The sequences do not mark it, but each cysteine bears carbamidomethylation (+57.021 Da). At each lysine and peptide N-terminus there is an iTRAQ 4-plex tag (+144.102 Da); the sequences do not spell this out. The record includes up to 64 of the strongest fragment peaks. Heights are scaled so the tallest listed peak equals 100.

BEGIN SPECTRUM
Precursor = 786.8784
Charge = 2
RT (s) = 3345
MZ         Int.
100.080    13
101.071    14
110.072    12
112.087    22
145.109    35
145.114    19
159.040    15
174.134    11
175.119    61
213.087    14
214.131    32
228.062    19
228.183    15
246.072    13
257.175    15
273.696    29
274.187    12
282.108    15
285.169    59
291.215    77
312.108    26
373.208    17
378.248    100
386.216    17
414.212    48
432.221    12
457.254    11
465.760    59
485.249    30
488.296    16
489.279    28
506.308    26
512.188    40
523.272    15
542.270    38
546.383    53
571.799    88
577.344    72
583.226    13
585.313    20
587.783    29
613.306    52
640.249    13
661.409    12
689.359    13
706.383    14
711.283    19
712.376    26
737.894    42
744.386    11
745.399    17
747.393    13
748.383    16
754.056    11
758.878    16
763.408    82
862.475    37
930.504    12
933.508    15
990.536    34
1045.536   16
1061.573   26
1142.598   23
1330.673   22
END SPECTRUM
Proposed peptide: S(ph)AEAGAVGEAQSK
Reliability: 99%
Formula: C56[13C]6H106N17[15N]2O26P | Calculated mass: 1571.7436 Da | Precursor error: -0.9 ppm | Explained intensity: 57% | Protein's organism: Mus musculus | Precursor neutral mass: 1571.742 Da
What each peak is: y1 +K = 291.215, y2 +S = 378.248, y3 +Q = 506.308, y4 +A = 577.344, y5 +E = 706.383, y6 +G = 763.408, y7 +V = 862.475, y8 +A = 933.508, y9 +G = 990.536, y10 +A = 1061.573, b1 +S(ph) = 312.108, b3 +AE = 512.188, b4 +A = 583.226, b5 +G = 640.249, b6 +A = 711.283, y1-NH3 = 274.187, y3-H2O = 488.296, y3-NH3 = 489.279, y5-NH3 = 689.359, y6-H2O = 745.399, b2-H3PO4 = 285.169, b3-H3PO4 = 414.212, b4-H3PO4 = 485.249, b5-H3PO4 = 542.270, b6-H3PO4 = 613.306, b7-H3PO4 = 712.376, p-H3PO4^2+ = 737.894, Q immonium = 101.071, intact tag = 145.109

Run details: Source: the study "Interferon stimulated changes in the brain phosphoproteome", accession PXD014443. organism=Mus musculus. Experimental condition: material: primary astrocytes; extract: singly phosphorylated peptides; fraction: 2. Protease: trypsin. MS instrument: Q Exactive.